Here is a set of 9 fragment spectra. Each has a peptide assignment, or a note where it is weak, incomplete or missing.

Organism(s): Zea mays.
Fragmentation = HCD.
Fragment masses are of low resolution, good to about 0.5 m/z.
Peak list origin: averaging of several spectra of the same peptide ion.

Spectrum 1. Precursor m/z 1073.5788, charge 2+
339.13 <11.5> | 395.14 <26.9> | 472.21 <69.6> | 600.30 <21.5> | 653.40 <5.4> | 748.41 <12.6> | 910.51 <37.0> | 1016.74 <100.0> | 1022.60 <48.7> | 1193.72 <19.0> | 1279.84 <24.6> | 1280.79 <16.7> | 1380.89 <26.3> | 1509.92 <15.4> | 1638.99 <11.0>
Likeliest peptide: GGPPAEQETSGILPVLQPLSR (probable)
Interpreted peaks:
472.21,y4
600.30,y5
748.41,b8-H2O
910.51,y17-H2O(2+)
1016.74,y19(2+)
1022.60,y9
1279.84,y12
1280.79,y12 13C
1380.89,y13
1509.92,y14

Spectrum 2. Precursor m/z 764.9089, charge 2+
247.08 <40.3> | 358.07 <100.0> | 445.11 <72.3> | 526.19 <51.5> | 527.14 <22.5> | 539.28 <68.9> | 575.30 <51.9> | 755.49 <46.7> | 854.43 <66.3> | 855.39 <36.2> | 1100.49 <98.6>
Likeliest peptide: ISLDEVEPASEIVK (uncertain)
Interpreted peaks:
575.30,y5
755.49,precursor-H2O(2+)
1100.49,y10

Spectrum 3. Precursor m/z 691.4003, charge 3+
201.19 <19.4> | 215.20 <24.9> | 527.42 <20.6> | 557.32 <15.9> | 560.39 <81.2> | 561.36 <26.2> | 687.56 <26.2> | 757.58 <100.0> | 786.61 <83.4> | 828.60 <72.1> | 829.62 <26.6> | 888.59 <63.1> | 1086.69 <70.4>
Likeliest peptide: FRVVALAAGSNVTLLADQVK (probable)
Interpreted peaks:
560.39,y5
561.36,y5 13C
757.58,b7
786.61,y7
828.60,b8
829.62,b8 13C
1086.69,b11

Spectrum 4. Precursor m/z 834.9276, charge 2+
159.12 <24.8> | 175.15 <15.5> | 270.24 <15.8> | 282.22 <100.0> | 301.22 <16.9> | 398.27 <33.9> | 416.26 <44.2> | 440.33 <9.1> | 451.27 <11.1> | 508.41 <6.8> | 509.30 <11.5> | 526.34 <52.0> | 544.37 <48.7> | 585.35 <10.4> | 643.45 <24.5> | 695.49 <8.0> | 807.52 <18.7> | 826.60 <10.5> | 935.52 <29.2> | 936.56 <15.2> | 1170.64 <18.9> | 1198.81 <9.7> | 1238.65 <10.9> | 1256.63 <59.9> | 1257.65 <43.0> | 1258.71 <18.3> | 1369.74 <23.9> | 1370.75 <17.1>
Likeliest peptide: ISVLSSFEYVEPNGK (probable)
Interpreted peaks:
282.22,b3-H2O
301.22,y3-NH3
398.27,y4-NH3
526.34,y5-H2O
544.37,y5
585.35,y10(2+)
643.45,y6
935.52,y8
936.56,y8 13C
1238.65,y11-H2O
1256.63,y11
1257.65,y11 13C
1369.74,y12
1370.75,y12 13C

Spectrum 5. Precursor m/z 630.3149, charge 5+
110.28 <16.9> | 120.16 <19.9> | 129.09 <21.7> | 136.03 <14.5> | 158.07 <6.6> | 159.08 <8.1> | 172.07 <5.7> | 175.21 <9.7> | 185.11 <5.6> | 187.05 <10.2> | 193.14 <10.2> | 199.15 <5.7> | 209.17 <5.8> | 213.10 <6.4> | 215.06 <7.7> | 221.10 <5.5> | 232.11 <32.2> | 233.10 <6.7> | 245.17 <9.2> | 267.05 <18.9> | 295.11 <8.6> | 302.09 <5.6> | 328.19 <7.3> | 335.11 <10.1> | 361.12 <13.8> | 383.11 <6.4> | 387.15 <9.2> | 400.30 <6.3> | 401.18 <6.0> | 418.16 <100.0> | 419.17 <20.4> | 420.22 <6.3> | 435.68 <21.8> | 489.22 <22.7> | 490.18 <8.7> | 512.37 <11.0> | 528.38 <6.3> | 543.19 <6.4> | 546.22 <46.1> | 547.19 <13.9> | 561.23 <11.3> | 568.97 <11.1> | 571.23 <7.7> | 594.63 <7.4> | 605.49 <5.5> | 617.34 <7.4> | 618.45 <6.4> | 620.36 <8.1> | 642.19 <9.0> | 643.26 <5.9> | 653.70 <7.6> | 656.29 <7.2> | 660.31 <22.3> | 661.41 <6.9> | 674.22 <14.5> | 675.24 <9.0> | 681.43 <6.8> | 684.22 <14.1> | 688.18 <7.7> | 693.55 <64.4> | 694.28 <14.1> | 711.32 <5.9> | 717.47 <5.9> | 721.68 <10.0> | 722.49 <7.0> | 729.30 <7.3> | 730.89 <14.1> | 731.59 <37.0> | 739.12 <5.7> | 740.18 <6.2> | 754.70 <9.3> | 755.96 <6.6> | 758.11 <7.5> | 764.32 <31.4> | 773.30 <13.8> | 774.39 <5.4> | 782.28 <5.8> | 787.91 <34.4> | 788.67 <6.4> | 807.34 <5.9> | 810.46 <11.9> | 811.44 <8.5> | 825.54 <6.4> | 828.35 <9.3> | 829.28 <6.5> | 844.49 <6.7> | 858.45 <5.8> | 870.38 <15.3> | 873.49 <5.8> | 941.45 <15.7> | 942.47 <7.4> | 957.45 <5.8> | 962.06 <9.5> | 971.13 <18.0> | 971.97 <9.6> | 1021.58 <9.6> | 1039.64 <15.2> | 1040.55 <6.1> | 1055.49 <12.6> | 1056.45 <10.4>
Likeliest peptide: GYNVHASVLNPDDKAETEHLVALGAGAGEGR (secure)
Interpreted peaks:
136.03,Y immonium
158.07,y1-NH3
175.21,y1
193.14,a2
215.06,y2-NH3
221.10,b2
232.11,y2
245.17,y5(2+)
335.11,b3
361.12,y3
418.16,y4
419.17,y4 13C
489.22,y5
490.18,y5 13C
546.22,y6
547.19,y6 13C
571.23,b5
617.34,y7
642.19,b6
656.29,y8-H2O
674.22,y8
693.55,b19(3+)
711.32,b7-H2O
729.30,b7
764.32,b21(3+)
787.91,b22(3+)
828.35,b8
858.45,y10
941.45,b9
942.47,b9 13C
957.45,y11
962.06,b18-H2O(2+)
971.13,b18(2+)
1039.64,b19(2+)
1055.49,b10
1056.45,b10 13C

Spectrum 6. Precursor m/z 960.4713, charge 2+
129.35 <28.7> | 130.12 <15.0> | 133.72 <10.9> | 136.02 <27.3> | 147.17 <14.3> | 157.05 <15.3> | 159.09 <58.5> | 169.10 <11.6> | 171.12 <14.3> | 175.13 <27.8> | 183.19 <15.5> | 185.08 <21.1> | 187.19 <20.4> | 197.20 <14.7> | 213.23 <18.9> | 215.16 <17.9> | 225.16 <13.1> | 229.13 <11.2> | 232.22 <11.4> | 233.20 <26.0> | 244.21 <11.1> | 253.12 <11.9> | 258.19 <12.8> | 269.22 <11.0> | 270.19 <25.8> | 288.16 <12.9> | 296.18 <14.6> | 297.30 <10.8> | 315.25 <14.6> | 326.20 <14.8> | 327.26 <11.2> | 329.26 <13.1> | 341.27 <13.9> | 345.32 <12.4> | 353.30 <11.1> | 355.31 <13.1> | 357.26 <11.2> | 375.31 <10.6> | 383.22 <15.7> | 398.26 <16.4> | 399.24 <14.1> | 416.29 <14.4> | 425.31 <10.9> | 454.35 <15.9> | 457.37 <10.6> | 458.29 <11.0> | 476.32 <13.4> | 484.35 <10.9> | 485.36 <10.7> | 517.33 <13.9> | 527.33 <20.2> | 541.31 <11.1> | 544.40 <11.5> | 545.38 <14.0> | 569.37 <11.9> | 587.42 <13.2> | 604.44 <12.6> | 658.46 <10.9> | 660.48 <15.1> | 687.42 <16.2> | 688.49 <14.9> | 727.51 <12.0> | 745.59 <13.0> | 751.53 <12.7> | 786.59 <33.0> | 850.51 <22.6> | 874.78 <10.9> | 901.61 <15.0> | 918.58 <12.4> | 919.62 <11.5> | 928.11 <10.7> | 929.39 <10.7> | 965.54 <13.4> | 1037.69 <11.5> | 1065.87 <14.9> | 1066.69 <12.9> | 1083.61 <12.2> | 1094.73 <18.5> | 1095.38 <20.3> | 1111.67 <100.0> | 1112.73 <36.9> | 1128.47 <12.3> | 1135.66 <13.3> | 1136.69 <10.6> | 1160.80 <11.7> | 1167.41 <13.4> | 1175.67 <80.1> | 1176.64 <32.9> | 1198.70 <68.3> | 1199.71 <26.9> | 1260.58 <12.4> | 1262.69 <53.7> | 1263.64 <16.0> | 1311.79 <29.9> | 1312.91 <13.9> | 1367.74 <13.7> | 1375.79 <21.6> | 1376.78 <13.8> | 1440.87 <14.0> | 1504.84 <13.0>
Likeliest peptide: GAWTELSPLDVM[+15.9949]QMLGR (secure)
Interpreted peaks:
159.09,W immonium
175.13,y1
215.16,y2-NH3
232.22,y2
315.25,b3
345.32,y3
398.26,b4-H2O
416.29,b4
458.29,y4-H2O
476.32,y4
517.33,a5
527.33,b5-H2O
545.38,b5
604.44,y5
658.46,b6
751.53,y6
850.51,y7
965.54,y8
1175.67,y10
1176.64,y10 13C
1262.69,y11
1263.64,y11 13C
1375.79,y12
1376.78,y12 13C
1504.84,y13

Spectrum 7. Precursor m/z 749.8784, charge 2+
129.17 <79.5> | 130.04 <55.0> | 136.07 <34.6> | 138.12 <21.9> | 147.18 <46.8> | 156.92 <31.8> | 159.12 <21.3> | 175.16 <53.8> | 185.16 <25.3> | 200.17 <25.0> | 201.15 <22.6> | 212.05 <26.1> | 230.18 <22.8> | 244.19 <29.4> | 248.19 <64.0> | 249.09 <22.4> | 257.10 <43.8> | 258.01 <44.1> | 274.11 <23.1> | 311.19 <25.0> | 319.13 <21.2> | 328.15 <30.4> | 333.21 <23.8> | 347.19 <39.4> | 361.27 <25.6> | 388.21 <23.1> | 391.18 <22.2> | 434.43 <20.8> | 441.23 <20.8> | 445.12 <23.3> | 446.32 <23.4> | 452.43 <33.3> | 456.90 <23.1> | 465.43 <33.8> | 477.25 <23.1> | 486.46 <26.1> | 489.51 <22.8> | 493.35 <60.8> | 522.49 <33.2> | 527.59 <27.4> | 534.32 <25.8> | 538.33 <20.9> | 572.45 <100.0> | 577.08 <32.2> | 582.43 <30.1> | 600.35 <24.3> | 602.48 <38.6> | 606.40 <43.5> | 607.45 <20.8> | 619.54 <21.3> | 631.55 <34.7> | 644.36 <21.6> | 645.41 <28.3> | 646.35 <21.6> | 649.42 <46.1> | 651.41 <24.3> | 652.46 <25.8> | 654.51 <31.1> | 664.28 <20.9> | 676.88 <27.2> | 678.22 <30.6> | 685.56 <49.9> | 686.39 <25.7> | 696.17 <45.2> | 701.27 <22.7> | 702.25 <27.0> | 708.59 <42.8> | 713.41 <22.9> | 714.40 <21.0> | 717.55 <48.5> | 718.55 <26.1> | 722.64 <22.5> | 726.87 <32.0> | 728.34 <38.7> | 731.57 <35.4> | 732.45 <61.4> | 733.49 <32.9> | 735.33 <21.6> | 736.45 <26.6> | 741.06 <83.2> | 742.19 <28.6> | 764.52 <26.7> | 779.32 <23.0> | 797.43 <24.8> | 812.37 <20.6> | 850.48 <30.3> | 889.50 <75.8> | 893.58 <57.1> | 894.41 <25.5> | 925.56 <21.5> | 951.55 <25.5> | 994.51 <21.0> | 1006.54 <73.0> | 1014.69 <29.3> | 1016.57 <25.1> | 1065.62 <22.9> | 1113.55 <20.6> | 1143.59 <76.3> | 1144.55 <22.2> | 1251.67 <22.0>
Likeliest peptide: GAAGVHLEDQSSVTK (secure)
Interpreted peaks:
129.17,b2
147.18,y1
200.17,b3
230.18,y2-H2O
248.19,y2
257.10,b4
347.19,y3
434.43,y4
493.35,b6
572.45,y10(2+)
606.40,b7
607.45,b7 13C
649.42,y6
676.88,b14(2+) or y13-H2O(2+)
735.33,b8
741.06,precursor-H2O(2+)
764.52,y7
850.48,b9
893.58,y8
894.41,y8 13C
1006.54,y9
1065.62,b11
1143.59,y10
1144.55,y10 13C
1251.67,b13

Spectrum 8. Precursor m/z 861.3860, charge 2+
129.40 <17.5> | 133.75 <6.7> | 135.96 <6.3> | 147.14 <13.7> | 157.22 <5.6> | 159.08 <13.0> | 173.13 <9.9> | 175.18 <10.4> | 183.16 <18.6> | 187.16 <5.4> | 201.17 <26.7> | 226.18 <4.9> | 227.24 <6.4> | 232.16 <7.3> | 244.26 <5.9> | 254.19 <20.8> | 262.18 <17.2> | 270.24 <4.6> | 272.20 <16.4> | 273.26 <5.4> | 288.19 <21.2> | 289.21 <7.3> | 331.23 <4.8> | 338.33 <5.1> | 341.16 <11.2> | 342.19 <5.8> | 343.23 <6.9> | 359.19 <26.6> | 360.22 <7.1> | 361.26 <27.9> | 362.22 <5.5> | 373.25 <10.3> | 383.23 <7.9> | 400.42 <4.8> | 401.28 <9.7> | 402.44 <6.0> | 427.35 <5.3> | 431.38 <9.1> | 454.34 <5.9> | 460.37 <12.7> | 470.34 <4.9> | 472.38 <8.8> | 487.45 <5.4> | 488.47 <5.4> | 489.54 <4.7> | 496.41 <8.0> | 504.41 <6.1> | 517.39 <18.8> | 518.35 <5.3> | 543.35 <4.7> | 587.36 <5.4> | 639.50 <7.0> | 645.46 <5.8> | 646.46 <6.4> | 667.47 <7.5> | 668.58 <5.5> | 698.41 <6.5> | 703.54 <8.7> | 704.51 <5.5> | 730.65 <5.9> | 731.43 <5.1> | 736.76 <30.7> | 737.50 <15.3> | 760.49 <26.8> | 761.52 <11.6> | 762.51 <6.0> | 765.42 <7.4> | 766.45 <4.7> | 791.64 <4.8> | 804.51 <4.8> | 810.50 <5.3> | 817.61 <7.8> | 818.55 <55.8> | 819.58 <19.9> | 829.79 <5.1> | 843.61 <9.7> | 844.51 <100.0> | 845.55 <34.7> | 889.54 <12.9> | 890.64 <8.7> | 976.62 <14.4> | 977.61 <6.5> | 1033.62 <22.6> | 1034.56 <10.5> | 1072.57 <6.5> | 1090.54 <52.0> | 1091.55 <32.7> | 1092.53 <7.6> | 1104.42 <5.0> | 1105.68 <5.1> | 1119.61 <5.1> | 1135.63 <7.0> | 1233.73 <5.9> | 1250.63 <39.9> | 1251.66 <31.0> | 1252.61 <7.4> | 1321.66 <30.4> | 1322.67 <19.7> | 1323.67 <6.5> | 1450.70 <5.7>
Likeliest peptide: ISAEAC[+57.0215]GGSEGGEGVVDK (secure)
Interpreted peaks:
147.14,y1
173.13,a2
183.16,b2-H2O
201.17,b2
254.19,b3-H2O
262.18,y2
272.20,b3
343.23,y3-H2O
361.26,y3
362.22,y3 13C
373.25,a4
383.23,b4-H2O
401.28,b4
454.34,b5-H2O
460.37,y4
472.38,b5
517.39,y5
518.35,y5 13C
646.46,y6
703.54,y7
760.49,y8
889.54,y9
890.64,y9 13C
976.62,y10
977.61,y10 13C
1033.62,y11
1034.56,y11 13C
1072.57,y12-H2O
1090.54,y12
1091.55,y12 13C
1250.63,y13
1251.66,y13 13C
1321.66,y14
1322.67,y14 13C
1450.70,y15

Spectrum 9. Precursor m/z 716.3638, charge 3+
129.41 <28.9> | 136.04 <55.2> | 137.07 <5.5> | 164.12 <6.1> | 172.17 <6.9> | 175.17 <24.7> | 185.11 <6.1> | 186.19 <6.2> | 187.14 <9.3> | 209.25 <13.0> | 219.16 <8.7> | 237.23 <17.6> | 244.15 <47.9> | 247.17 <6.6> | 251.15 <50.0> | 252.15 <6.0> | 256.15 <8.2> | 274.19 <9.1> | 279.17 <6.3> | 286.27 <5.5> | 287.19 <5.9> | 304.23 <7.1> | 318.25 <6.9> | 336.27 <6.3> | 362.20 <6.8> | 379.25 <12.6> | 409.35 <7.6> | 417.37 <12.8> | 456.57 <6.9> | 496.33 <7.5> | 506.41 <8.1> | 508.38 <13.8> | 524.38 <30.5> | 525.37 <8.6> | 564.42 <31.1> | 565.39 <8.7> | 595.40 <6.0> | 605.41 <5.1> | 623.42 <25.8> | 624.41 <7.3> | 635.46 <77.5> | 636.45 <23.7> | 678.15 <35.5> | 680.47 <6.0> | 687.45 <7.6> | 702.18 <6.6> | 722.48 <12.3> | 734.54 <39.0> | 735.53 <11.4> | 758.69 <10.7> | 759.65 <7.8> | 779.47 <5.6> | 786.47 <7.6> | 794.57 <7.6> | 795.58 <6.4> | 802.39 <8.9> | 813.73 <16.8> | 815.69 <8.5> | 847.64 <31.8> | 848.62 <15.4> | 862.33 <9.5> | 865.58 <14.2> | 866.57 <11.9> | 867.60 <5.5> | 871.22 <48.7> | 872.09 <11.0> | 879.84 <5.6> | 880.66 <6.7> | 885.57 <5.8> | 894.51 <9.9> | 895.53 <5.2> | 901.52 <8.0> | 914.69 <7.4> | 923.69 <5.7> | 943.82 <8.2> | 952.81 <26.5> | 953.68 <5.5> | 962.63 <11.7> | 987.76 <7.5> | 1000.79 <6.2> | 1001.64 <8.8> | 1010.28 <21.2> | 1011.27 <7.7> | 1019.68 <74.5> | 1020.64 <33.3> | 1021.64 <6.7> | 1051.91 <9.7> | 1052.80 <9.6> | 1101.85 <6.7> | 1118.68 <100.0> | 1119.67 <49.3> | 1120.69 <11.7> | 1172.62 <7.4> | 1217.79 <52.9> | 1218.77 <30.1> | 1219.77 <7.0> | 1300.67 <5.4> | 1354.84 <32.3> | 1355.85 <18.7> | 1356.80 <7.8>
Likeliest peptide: GADYN[+0.9840]GTIHVVGDLVAFLER (secure)
Interpreted peaks:
136.04,Y immonium
175.17,y1
209.25,y3(2+)
244.15,b3
286.27,y2-H2O
287.19,y2-NH3
304.23,y2
318.25,y5(2+)
379.25,a4
417.37,y3
506.41,b10-H2O(2+)
564.42,y4
565.39,y4 13C
635.46,y5
636.45,y5 13C
678.15,y12(2+)
680.47,b7
734.54,y6
735.53,y6 13C
813.73,y15(2+)
847.64,y7
848.62,y7 13C
871.22,y16(2+)
943.82,y17-H2O(2+)
952.81,y17(2+)
962.63,y8
1010.28,y18(2+)
1019.68,y9
1020.64,y9 13C
1118.68,y10
1119.67,y10 13C
1217.79,y11
1218.77,y11 13C
1300.67,b13
1354.84,y12
1355.85,y12 13C